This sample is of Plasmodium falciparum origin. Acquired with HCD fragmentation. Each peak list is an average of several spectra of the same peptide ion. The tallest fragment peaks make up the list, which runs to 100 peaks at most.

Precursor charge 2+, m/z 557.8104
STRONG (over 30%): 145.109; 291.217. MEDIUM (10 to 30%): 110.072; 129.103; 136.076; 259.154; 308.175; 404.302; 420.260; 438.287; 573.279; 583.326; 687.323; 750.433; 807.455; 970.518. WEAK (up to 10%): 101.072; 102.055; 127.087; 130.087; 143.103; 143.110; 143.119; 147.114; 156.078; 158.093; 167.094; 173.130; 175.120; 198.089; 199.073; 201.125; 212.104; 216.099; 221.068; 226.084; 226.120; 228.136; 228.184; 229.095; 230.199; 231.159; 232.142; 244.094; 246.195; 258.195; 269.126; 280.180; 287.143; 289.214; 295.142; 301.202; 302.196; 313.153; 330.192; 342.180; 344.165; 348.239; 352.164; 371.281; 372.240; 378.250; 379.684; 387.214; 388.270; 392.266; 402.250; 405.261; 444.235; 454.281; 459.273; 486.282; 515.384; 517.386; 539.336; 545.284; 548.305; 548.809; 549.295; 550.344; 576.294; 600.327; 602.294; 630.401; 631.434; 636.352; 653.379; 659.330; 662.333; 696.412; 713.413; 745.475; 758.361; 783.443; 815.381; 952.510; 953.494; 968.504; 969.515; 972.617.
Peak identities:
| m/z | ion |
|---|---|
| 291.22 | y1 |
| 145.11 | cleaved tag |
| 136.08 | Y immonium |
| 807.46 | y6 |
| 438.29 | y2 |
| 308.18 | b1 |
| 750.43 | y5 |
| 539.34 | y3 |
| 444.24 | b3-H2O |
| 280.18 | a1 |
| 653.38 | y4 |
| 576.29 | b4 |
| 548.81 | prec-H2O^2 |
| 313.15 | PNT internal |
| 659.33 | b5-H2O |
| 295.14 | PNT-H2O internal |
| 269.13 | GPN internal |
| 636.35 | y4-NH3 |
| 548.31 | a4 |
Rank 1: [iTRAQ4plex]-YGPNTFK[iTRAQ4plex] (0.99)
Chemical formula: C47[13C]6H79N11[15N]2O13
Monoisotopic mass: 1113.6062 Da
Backbone bonds with an ion: 6 of 6
Residues whose order the peaks leave open: none